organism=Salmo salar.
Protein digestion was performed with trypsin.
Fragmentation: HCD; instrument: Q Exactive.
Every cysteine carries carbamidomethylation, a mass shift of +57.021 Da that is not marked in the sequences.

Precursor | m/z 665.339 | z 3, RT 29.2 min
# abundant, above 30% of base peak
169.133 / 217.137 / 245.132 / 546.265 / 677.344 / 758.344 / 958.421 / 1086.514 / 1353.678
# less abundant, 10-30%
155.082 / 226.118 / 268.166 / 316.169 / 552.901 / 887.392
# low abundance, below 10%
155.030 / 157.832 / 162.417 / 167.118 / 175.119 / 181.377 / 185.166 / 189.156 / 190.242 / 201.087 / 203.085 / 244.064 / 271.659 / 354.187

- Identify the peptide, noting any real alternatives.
  LMAEPVPGIKAEPDEGNAR
ID confidence: 0.99
Other possibilities: -

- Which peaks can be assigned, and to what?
  155.08 (int(PG)), 175.12 (y1), 201.09 (int(AE)), 203.09 (int(MA)), 217.14 (a2), 245.13 (b2), 268.17 (int(PGI)), 316.17 (b3), 546.27 (y5), 677.34 (y13 2+), 758.34 (y7), 887.39 (y8), 958.42 (y9), 1086.51 (y10), 1353.68 (y13)

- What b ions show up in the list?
  b2 and b3.

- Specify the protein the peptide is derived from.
  Ubiquitin-conjugating enzyme E2 N (ube2na, A0A1S3MKT9), residues 15 to 33; number of other genes with the same peptide: 1.

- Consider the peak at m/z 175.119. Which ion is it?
  What appears at m/z 175.119 is y1, namely the last residue (R), charge 1+.

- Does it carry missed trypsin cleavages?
  1, namely after K10.